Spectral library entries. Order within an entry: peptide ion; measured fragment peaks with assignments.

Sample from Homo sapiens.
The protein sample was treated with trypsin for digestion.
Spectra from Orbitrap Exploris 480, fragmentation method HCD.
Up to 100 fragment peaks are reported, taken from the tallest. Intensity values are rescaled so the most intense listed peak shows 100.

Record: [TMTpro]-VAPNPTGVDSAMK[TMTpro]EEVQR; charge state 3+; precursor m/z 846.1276
"110.071","55"
"111.132","6"
"112.087","21" "imm. R-NH3"
"113.071","6"
"115.087","8"
"116.071","14"
"120.081","13"
"122.311","6"
"125.054","7"
"125.377","7"
"136.072","7"
"136.076","44"
"139.087","7"
"141.102","16"
"147.077","7"
"166.965","7"
"167.082","9"
"169.097","9"
"171.113","11"
"173.092","9"
"173.150","9"
"175.119","67" "y1+"
"180.422","6"
"184.108","7"
"185.092","9"
"195.076","8"
"200.845","7"
"205.256","7"
"212.103","32"
"213.087","12"
"219.477","7"
"226.119","10"
"226.665","20"
"227.103","9"
"228.135","7"
"230.113","8"
"230.170","75"
"232.177","15"
"233.180","45"
"251.204","8"
"256.130","9" "int. PTG"
"272.172","9"
"303.178","13" "y2+"
"305.215","100" "intact tag"
"323.225","25"
"376.288","43" "a1+"
"388.288","44"
"392.247","8"
"402.247","14" "y3+"
"404.283","85" "b1+"
"411.070","6"
"418.299","15"
"419.256","8"
"433.272","16"
"434.258","9"
"447.325","16" "a2+"
"451.320","37"
"475.320","80" "b2+"
"531.288","10" "y4+"
"536.825","8"
"538.353","10"
"543.322","8"
"549.371","7"
"560.373","13"
"592.364","10"
"656.060","10"
"658.420","10" "a4+"
"673.890","12"
"686.416","33" "b4+"
"691.879","8"
"705.448","19"
"747.616","7"
"768.359","10"
"775.421","8"
"907.144","7"
"925.986","22" "y14++"
"1031.531","19" "y16++"
"1067.051","17" "y17++"
"1186.239","7"
"1188.616","9"
"1191.119","13"
"1346.795","8"
"1348.138","8"
"1381.744","25" "y9+"
"1469.393","11"
"1470.688","8"
"1496.775","9" "y10+"
"1497.772","12" "y10+ M+1"
"1529.774","9"
"1530.774","11"
"1534.794","9"
"1536.802","15"
"1652.864","15" "y12+"
"1850.961","21" "y14+"
"1905.933","12"
"2205.116","10"
"2387.014","10"
"2387.714","8"
"2469.112","14"
Match confidence: confident, 99%

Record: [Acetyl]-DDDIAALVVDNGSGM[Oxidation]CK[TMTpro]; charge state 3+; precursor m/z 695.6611
"110.071","11"
"112.051","5"
"115.087","9"
"120.081","36"
"124.039","8"
"136.062","5"
"136.076","25"
"141.066","6"
"143.082","11"
"157.134","16"
"158.045","64" "b1+"
"159.092","5"
"169.098","5"
"171.149","19"
"172.072","5"
"175.119","19"
"185.056","9"
"185.129","37"
"185.165","25"
"188.038","6"
"199.144","10"
"201.124","9"
"203.066","31"
"205.032","7"
"205.064","7"
"211.144","16"
"213.051","7"
"213.160","23"
"215.103","7"
"226.119","5"
"226.662","5"
"226.670","5"
"230.077","10"
"230.170","20"
"231.061","83"
"232.141","5"
"232.177","6"
"233.180","8"
"256.166","49" "int. IAA"
"273.072","62" "b2+"
"284.197","11" "int. ALV"
"287.099","9" "int. DNG"
"298.140","9"
"305.215","30" "intact tag"
"306.073","6"
"309.183","6"
"314.172","6" "int. VVD"
"324.083","10"
"327.240","11"
"329.109","5"
"329.147","6" "int. VDN"
"342.093","11"
"347.698","9"
"348.257","24"
"355.234","18" "int. AALV"
"357.105","6"
"360.104","13" "a3+"
"365.725","7"
"370.089","15" "b3-H2O+"
"371.192","4" "int. DIAA"
"376.252","4"
"376.289","7"
"388.099","100" "b3+"
"388.288","17"
"392.246","9"
"396.116","6"
"418.299","8"
"451.320","68" "y1+"
"453.229","7"
"455.178","10"
"461.268","7"
"473.188","37" "a4+"
"483.173","6" "b4-H2O+"
"501.183","72" "b4+"
"501.212","5"
"522.356","7"
"548.373","7"
"553.329","5"
"554.329","80" "y2+"
"565.368","6"
"572.219","49" "b5+"
"617.357","10"
"637.367","14" "y3-CH4SO+"
"643.257","16" "b6+"
"701.367","12" "y3+"
"713.394","5"
"730.442","12"
"758.387","27" "y4+"
"768.422","7"
"781.419","14" "y5-CH4SO+"
"820.431","5"
"838.442","21" "y6-CH4SO+"
"845.418","13" "y5+"
"902.438","12" "y6+"
"952.485","7" "y7-CH4SO+"
"1050.489","6"
"1067.510","16" "y8-CH4SO+"
"1131.508","5" "y8+"
"1166.580","8" "y9-CH4SO+"
"2115.660","5"
Match confidence: confident, 99%

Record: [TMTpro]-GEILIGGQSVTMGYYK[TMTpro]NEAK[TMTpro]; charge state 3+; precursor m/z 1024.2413
"110.071","9"
"120.081","5"
"123.882","4"
"136.076","5" "imm. Y"
"137.547","5"
"147.054","4"
"173.150","6"
"175.119","8"
"201.106","7"
"211.140","4"
"214.354","5"
"222.792","5"
"226.669","7"
"229.101","21"
"230.170","44"
"232.177","12"
"233.180","18"
"237.890","4"
"243.108","5" "int. GGQ"
"285.193","5"
"305.215","27" "intact tag"
"312.131","7"
"362.236","17" "b1+"
"376.169","34"
"388.288","18"
"408.263","5"
"438.400","4"
"447.243","17"
"451.320","100" "y1+"
"463.284","6" "a2+"
"475.238","25"
"491.279","61" "b2+"
"522.356","20" "y2+"
"550.389","57"
"571.329","6"
"574.308","8"
"576.368","14" "a3+"
"604.363","66" "b3+"
"617.244","7"
"620.352","5"
"649.457","29"
"650.405","5"
"689.452","9" "a4+"
"716.440","5"
"717.447","86" "b4+"
"762.940","5"
"765.443","19" "y4+"
"795.453","6"
"796.526","15"
"806.427","5"
"830.531","38" "b5+"
"836.957","5"
"887.553","13" "b6+"
"927.568","9"
"944.576","8" "b7+"
"947.422","6"
"961.605","5"
"992.510","6"
"1040.625","5"
"1072.632","12" "b8+"
"1105.585","5"
"1159.658","8" "b9+"
"1197.740","6" "y5+"
"1283.961","5"
"1336.701","6"
"1360.812","5" "y6+"
"1580.886","6" "y8+"
"1712.921","7"
"1812.986","5" "y10+"
"1843.669","5"
"1877.167","6"
"2387.116","9"
"2469.162","7"
"2967.932","6"
Match confidence: confident, 99%

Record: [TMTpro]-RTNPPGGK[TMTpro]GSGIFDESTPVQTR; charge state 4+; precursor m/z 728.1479
"110.071","15"
"112.051","10"
"112.087","11" "imm. R-NH3"
"115.087","9"
"116.071","8"
"120.081","23" "imm. F"
"136.076","42"
"158.093","17" "y1-NH3+"
"169.134","20" "int. PV-CO"
"173.150","6"
"175.119","59" "y1+"
"197.129","12" "int. PV"
"230.170","63"
"232.177","13"
"233.180","27"
"259.141","7" "y2-NH3+"
"263.103","8" "int. FD"
"276.167","9" "y2+"
"300.677","10" "y5++"
"305.215","50" "intact tag"
"323.225","15"
"325.188","16" "int. PVQ"
"338.707","22" "b3++"
"369.189","8"
"376.288","26"
"387.199","10" "y3-NH3+"
"388.288","13"
"404.225","16" "y3+"
"404.283","69"
"451.320","36"
"503.294","12" "y4+"
"508.341","14"
"517.367","26"
"539.983","13" "b11+++"
"545.338","7" "b2-NH3+"
"562.355","8"
"568.347","8"
"577.677","12" "b12+++"
"580.362","12"
"583.318","17" "y5-NH3+"
"600.346","100" "y5+"
"612.877","9"
"618.413","12"
"647.369","7"
"657.370","8"
"659.380","34" "b3-NH3+"
"665.041","27" "b14+++"
"676.406","31" "b3+"
"701.395","22" "y6+"
"708.059","7" "b15+++"
"709.404","11"
"729.905","7"
"731.399","9"
"731.914","7"
"744.403","7"
"745.399","9" "y19+++"
"747.459","15"
"764.748","6"
"771.948","9" "b10-H2O++"
"773.456","7" "b4+"
"774.459","8"
"788.424","50" "y7+"
"809.472","6" "b11++"
"838.448","10"
"873.446","7"
"876.501","10"
"894.479","6"
"899.459","13" "y8-H2O+"
"903.483","8"
"911.151","8"
"916.822","7"
"916.990","9"
"917.153","17"
"917.472","93" "y8+"
"917.819","23"
"918.995","13"
"939.492","27"
"1005.543","15"
"1032.495","41" "y9+"
"1052.579","31" "b15-H2O++"
"1053.596","6"
"1117.594","7" "y19++"
"1151.646","9"
"1179.563","43" "y10+"
"1226.691","10"
"1286.652","7"
"1290.161","7"
"1292.655","15" "y11+"
"1294.162","7"
"1294.732","21"
"1295.156","19"
"1295.741","38"
"1298.168","20"
"1298.755","23"
"1299.168","24"
"1299.754","29"
"1300.757","52"
"1314.177","8"
"1349.670","9" "y12+"
"1493.725","9" "y14+"
Match confidence: confident, 99%